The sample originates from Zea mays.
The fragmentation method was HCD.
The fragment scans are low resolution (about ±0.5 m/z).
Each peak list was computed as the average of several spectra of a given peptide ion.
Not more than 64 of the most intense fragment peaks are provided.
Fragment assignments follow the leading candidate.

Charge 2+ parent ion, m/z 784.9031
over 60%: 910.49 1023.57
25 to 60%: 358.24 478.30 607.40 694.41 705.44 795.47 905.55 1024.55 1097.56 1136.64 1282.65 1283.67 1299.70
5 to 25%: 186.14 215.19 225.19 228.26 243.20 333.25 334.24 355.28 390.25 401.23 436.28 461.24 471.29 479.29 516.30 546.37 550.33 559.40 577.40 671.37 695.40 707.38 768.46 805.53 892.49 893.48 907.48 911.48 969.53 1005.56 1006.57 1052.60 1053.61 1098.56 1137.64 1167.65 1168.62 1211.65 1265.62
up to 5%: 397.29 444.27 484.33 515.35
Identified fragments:
550.33 → y(5)
607.40 → y(6)
694.41 → y(7)
795.47 → y(8)
910.49 → y(9)
1023.57 → y(10)
1136.64 → y(11)
1299.70 → y(12)
546.37 → b(5)
186.14 → y(2)-H2O
892.49 → y(9)-H2O
1005.56 → y(10)-H2O
1282.65 → y(12)-NH3
695.40 → y(7) isotope
911.48 → y(9) isotope
1024.55 → y(10) isotope
1137.64 → y(11) isotope
1283.67 → y(12)-NH3 isotope
Peptide call: AVVYIIDTSGSMQGK
Confidence: 99%
Also possible: none close
PTMs: none
Elemental formula: C68H113N17O23S
Intensity explained: 51%